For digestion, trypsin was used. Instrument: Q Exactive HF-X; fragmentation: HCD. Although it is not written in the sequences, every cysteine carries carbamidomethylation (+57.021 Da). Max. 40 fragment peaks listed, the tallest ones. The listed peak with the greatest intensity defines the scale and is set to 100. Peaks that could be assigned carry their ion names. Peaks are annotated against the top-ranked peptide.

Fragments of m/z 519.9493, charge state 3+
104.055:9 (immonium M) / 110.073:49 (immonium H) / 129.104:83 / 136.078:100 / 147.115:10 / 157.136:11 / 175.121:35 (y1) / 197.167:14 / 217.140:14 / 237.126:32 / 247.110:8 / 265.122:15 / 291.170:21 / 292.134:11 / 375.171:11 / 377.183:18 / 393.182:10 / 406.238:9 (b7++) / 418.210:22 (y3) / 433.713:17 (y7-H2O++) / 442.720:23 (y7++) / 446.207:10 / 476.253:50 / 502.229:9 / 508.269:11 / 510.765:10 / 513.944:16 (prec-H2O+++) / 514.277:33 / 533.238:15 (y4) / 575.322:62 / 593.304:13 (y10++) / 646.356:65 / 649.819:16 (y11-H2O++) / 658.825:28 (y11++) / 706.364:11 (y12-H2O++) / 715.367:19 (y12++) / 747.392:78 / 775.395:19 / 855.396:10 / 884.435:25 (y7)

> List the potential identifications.
KLMSTIHTIDNER
P(correct): 99%
Also possible: none

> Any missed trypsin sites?
Uncut after K1; total 1.

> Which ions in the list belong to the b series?
b7.

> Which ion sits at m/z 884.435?
For m/z 884.435, the assignment is y7: the last 7 residues (HTIDNER), charge 1+.